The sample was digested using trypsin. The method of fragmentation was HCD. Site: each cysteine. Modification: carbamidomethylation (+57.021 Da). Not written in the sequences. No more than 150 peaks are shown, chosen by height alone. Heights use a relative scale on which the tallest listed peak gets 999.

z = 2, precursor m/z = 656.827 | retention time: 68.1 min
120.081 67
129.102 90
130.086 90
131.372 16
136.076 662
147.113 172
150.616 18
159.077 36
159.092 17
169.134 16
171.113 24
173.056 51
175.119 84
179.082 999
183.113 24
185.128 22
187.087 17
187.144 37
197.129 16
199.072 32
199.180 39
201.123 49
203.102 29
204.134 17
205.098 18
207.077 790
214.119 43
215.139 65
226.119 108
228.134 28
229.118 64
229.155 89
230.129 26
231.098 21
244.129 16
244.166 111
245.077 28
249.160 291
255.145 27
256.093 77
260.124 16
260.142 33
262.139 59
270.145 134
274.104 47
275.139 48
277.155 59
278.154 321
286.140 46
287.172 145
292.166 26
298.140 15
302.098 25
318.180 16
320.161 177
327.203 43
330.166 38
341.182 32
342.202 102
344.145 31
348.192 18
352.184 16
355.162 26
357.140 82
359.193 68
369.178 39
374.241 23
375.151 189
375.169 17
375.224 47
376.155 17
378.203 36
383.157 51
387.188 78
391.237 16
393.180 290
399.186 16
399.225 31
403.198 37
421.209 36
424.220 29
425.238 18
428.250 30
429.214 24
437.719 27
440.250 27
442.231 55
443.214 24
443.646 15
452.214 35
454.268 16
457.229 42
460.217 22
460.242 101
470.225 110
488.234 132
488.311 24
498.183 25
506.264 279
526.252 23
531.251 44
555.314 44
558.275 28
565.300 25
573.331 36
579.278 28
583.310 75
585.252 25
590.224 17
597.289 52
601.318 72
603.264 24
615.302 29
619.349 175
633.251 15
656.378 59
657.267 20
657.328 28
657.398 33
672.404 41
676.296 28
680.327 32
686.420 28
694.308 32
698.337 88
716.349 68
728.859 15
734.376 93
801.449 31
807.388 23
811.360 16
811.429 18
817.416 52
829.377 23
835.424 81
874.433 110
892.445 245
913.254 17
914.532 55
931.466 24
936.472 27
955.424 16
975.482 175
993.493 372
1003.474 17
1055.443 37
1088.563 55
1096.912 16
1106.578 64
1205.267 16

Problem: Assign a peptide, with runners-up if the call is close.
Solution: [+43.0058]-YITGTDILDMK [99%]

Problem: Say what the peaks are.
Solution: 129.10 y1-H2O+, 130.09 y1-NH3+, 136.08 Imm-Y, 147.11 y1+, 159.08 internal TG, 179.08 a1+, 187.14 internal IT-CO, 197.13 internal IT-H2O, 201.12 internal DI-CO, 207.08 b1+, 215.14 internal IT, 229.12 internal DI, 256.09 internal GTD-H2O, 260.12 internal TGT, 260.14 y2-H2O+, 274.10 internal GTD, 278.15 y2+, 292.17 a2+, 320.16 b2+, 330.17 internal TDI, 342.20 internal DIL, 375.15 internal TGTD, 375.17 y3-H2O+, 376.16 internal TGTD iso1, 387.19 internal GTDI, 393.18 y3+, 403.20 b3-H2O+, 421.21 b3+, 437.72 y8-H2O++, 457.23 internal DILD, 460.22 b4-H2O+, 506.26 y4+, 579.28 b5+, 619.35 y5+, 676.30 b6-H2O+, 694.31 b6+, 734.38 y6+, 807.39 b7+, 817.42 y7-H2O+, 835.42 y7+, 874.43 y8-H2O+, 892.45 y8+, 975.48 y9-H2O+, 993.49 y9+, 1088.56 y10-H2O+, 1106.58 y10+